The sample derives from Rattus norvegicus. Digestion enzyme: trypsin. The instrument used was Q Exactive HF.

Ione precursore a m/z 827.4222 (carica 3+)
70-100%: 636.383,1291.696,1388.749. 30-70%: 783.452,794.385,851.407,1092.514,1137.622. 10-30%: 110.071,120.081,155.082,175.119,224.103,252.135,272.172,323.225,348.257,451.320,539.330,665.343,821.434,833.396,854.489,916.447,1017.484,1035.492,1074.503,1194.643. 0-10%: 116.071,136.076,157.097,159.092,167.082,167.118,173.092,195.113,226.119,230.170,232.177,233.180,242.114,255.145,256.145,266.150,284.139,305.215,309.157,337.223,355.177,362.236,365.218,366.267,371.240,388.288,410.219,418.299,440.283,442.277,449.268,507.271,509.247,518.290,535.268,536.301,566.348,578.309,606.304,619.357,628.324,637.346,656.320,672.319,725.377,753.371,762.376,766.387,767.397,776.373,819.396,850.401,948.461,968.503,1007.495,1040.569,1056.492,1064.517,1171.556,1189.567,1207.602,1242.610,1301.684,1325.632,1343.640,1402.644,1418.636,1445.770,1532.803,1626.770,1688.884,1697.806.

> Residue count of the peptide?
The peptide has 22 residues.

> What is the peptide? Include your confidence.
(tmtpro)-GSSEEGPSGPPGPWAFPPAVPR
Confidence: 0.99

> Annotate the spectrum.
ion	m/z
y1	175.119
y2	272.172
y3	371.240
y4	442.277
y5	539.330
y6	636.383
y7	783.452
y8	854.489
y9	1040.569
y10	1137.622
y11	1194.643
y12	1291.696
y13	1388.749
y14	1445.770
y15	1532.803
b1	362.236
b2	449.268
b3	536.301
b4	665.343
b5	794.385
b6	851.407
b7	948.461
b8	1035.492
b9	1092.514
b10	1189.567
b12	1343.640
b14	1626.770
b15	1697.806
y2-NH3	255.145
y6-NH3	619.357
y20-H2O^2+	1007.495
b3-H2O	518.290
b5-H2O	776.373
b6-H2O	833.396
b8-H2O	1017.484
b9-H2O	1074.503
b10-H2O	1171.556
b12-H2O	1325.632
a4	637.346
a5	766.387
a9	1064.517
internal GP	155.082
internal PP-CO	167.118
internal PP	195.113
internal GPS-H2O	224.103
internal GPS	242.114
internal GPP	252.135
internal PW-CO	256.145
internal PPA	266.150
internal PW	284.139
internal GPPG	309.157
internal PWA	355.177
internal PPAV	365.218
internal PGPWA	509.247
internal PPGPW	535.268
internal PPGPWA	606.304
internal PGPWAF	656.320
imm F	120.081
imm W	159.092
whole tag	305.215

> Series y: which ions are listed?
y1, y2, y3, y4, y5, y6, y7, y8, y9, y10, y11, y12, y13, y14 and y15.

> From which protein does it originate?
Phosphatidylinositol 4,5-bisphosphate 5-phosphatase A (Inpp5j, Q9JMC1), residues 930 to 951.

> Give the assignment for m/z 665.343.
m/z 665.343: b4, the first 4 residues (GSSE), charge 1+.

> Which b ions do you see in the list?
b1, b2, b3, b4, b5, b6, b7, b8, b9, b10, b12, b14 and b15.